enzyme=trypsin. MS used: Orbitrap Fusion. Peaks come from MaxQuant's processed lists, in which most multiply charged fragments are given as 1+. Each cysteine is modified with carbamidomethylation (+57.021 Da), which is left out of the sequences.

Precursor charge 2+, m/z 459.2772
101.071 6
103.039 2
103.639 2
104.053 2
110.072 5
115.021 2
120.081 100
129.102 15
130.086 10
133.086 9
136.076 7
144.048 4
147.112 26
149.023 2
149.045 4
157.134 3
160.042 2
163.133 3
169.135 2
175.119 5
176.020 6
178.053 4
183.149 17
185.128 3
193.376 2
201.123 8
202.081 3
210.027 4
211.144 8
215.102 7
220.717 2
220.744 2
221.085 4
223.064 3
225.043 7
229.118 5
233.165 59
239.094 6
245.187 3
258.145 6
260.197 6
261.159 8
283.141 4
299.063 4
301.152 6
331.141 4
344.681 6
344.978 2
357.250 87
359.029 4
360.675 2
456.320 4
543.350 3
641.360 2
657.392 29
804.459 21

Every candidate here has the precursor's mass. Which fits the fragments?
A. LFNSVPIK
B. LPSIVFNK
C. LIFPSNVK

Option: A; peptide: LFNSVPIK. Matched b and y ions per candidate: 8 for A, 5 for B and 2 for C.

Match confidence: firm, 99%
What each peak is: imm F (120.081); y1-H2O (129.102); y1-NH3 (130.086); y1 (147.112); int. PI-CO (183.149); int. NS (202.081); int. PI (211.144); a2 (233.165); y2 (260.197); b2 (261.159); int. NSV-H2O (283.141); int. NSV (301.152); y3 (357.250); y4 (456.320); y5 (543.350); y6 (657.392); y7 (804.459)